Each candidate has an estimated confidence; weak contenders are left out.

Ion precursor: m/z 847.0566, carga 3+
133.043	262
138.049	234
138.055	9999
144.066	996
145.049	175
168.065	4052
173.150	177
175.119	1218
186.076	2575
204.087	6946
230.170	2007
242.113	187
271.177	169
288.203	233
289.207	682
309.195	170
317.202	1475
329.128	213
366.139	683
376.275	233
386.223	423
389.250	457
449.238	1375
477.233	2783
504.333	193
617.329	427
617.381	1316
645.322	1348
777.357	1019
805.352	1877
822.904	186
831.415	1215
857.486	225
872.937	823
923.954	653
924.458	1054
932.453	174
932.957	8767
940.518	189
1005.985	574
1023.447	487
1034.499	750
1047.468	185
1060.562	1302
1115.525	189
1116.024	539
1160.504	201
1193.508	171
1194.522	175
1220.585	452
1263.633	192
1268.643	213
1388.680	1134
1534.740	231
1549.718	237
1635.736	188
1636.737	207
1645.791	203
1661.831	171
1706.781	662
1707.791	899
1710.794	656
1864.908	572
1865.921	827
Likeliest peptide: [+229.1629]-SC[+57.0215]PAC[+57.0215]PGSN[+876.3223]ITIR picked at isotope +1 0.90
Mods: a TMT 6/10/11-plex tag on the N-terminus, carbamidomethylation on C2, carbamidomethylation on C5 and an N-glycan of composition HexNAc2Hex2Fuc1 on N9; Chemical formula: C99[13C]4H173N22[15N]O46S2; Monoisotopic mass: 2537.1451 Da; Matched intensity: 80%; Backbone bonds with an ion: 8 of 12; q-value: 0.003; Source protein: Myeloperoxidase (MPO, P05164); Residues whose order the peaks leave open: P3-A4, P6-N9
Fragment assignments:
133.043	262 [imm C(cam)]
138.049	234 [?]
138.055	9999 [ox HexNAc fragment]
144.066	996 [ox HexNAc fragment]
145.049	175 [?]
168.065	4052 [ox HexNAc-2H2O]
173.150	177 [?]
175.119	1218 [y1]
186.076	2575 [ox HexNAc-H2O]
204.087	6946 [ox HexNAc]
230.170	2007 [intact tag]
242.113	187 [int PGS]
271.177	169 [y2-NH3]
288.203	233 [y2]
289.207	682 [a1]
309.195	170 [?]
317.202	1475 [b1]
329.128	213 [int C[+57.0215]PA]
366.139	683 [ox HexHexNAc]
376.275	233 [?]
386.223	423 [?]
389.250	457 [y3]
449.238	1375 [a2]
477.233	2783 [b2]
504.333	193 [?]
617.329	427 [a4]
617.381	1316 [?]
645.322	1348 [b4]
777.357	1019 [a5]
805.352	1877 [b5]
822.904	186 [?]
831.415	1215 [Y0++]
857.486	225 [y8]
872.937	823 [?]
923.954	653 [?]
924.458	1054 [?]
932.453	174 [?]
932.957	8767 [Y1++]
940.518	189 [?]
1005.985	574 [Y1+Fuc++]
1023.447	487 [?]
1034.499	750 [Y2++]
1047.468	185 [?]
1060.562	1302 [?]
1115.525	189 [Y3++]
1116.024	539 [Y3++ M+1]
1160.504	201 [b9]
1193.508	171 [?]
1194.522	175 [?]
1220.585	452 [?]
1263.633	192 [?]
1268.643	213 [?]
1388.680	1134 [?]
1534.740	231 [?]
1549.718	237 [?]
1635.736	188 [?]
1636.737	207 [?]
1645.791	203 [?]
1661.831	171 [Y0]
1706.781	662 [?]
1707.791	899 [?]
1710.794	656 [?]
1864.908	572 [Y1]
1865.921	827 [Y1 M+1]

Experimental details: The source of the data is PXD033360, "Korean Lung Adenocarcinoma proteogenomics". Organism of origin: Homo sapiens. Proteolysis was carried out with trypsin. MS instrument: Q Exactive | fragmentation: HCD.